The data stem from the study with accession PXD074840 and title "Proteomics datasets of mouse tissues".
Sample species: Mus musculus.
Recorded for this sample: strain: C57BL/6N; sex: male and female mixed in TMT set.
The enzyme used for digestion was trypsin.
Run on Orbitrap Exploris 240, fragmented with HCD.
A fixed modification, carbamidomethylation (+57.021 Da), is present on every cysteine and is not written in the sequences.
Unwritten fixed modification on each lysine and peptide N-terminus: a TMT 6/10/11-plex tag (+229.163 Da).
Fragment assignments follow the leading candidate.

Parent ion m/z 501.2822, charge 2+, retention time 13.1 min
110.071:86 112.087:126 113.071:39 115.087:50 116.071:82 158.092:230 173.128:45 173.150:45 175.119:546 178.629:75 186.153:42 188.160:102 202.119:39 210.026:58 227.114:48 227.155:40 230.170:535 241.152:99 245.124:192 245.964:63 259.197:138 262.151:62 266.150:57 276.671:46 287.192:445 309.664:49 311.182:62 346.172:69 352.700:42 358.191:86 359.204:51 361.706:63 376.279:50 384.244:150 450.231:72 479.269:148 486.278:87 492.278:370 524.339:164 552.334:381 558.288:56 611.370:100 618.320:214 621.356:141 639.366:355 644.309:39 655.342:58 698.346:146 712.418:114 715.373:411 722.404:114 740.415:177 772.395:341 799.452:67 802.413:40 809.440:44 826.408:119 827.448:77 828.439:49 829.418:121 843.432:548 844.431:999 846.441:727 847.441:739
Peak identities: 175.119: y1 +R; 262.151: y2 +S; 450.231: y4 +ST; 618.320: y6 +PA; 309.664: y6++; 715.373: y7 +P; 358.191: y7++; 287.192: b1 +G; 384.244: b2 +P; 552.334: b4 +PA; 639.366: b5 +S; 740.415: b6 +T; 827.448: b7 +S; 158.092: y1-NH3; 245.124: y2-NH3; 346.172: y3-NH3; 698.346: y7-NH3; 621.356: b5-H2O; 722.404: b6-H2O; 809.440: b7-H2O; 259.197: a1; 524.339: a4; 611.370: a5; 712.418: a6; 799.452: a7; 492.278: prec-H2O++; 266.150: int. PPA; 112.087: imm. R-NH3; 230.170: tag ion
Peptide call: GPPASTSR
Conf.: secure
Elemental formula: C39[13C]4H73N12[15N]O14 | Precursor mass error: -0.6 ppm | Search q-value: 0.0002 | Taxon: Mus musculus | Neutral mass: 1000.550 Da